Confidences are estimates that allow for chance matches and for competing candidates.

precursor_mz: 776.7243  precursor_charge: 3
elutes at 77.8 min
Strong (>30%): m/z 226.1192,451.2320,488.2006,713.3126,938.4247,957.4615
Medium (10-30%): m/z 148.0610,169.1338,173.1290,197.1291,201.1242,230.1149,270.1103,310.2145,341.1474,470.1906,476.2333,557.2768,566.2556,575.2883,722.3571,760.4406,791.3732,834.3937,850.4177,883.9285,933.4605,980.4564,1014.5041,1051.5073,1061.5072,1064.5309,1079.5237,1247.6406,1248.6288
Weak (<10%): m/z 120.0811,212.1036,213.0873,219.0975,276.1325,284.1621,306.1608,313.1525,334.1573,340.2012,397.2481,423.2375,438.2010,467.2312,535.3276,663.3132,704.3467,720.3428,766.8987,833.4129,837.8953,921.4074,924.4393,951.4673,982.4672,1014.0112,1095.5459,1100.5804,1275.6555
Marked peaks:
957.4615 → y15++
1064.5309 → y17++
883.9285 → y14++
173.1290 → a2+
834.3937 → y13++
201.1242 → b2+
1014.5041 → y16++ 13C
120.0811 → imm. F
1014.0112 → y16++
397.2481 → b4-H2O+
284.1621 → b3-H2O+
Peptide candidates:
* SITLFVQEDRAQLYIDC[+57.0215]EK [90%]
PTMs: carbamidomethylation on C17
Chemical formula: C102H162N26O34S
Monoisotopic mass: 2327.1467 Da
Error: +1.9 ppm
Intensity explained: 17%
Bonds covered: 5 of 18
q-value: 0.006
Neutral mass: 2327.151 Da

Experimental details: Digested with trypsin. Measured on Orbitrap Fusion Lumos (HCD).